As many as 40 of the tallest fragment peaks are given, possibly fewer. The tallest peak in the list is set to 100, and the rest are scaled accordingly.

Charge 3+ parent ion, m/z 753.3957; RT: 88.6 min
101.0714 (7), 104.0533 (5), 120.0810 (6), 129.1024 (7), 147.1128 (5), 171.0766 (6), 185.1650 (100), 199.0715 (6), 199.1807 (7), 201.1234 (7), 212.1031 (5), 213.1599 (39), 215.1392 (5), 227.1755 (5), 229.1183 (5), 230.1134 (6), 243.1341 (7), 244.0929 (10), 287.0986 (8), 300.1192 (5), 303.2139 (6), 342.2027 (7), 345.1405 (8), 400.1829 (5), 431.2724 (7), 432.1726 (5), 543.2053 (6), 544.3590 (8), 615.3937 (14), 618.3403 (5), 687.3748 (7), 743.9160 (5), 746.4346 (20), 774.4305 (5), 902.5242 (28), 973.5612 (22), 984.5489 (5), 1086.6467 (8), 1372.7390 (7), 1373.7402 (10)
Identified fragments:
147.1128,y1
303.2139,y2
431.2724,y3
544.3590,y4
615.3937,y5
746.4346,y6
902.5242,y8
973.5612,y9
1086.6467,y10
1372.7390,y13
213.1599,b2
342.2027,b3
129.1024,y1-H2O
185.1650,a2
201.1234,int. DL-CO
212.1031,int. TQ-H2O
215.1392,int. IE-CO
229.1183,int. DL
230.1134,int. TQ
243.1341,int. IE
244.0929,int. QD
287.0986,int. GND
345.1405,int. TQD
400.1829,int. DLGN
432.1726,int. STQD
101.0714,imm(Q)
104.0533,imm(M)
1373.7402,y13 iso1
Best hit: VIESTQDLGNDLAGVMALQRK (confidence 0.99)
PTMs: none
Chemical formula: C95H164N28O33S
Theoretical neutral mass: 2257.1736 Da
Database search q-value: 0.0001
Protein's organism: Mus musculus
Order not shown by the fragments: V1-I2, S4-L8, G9-D11, G14-V15

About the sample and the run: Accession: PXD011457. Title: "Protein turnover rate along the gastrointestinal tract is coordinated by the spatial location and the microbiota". Organism: Mus musculus. Sample conditions: fraction: SAX fraction pH 3. The proteins were cleaved with trypsin. Fragmented using HCD.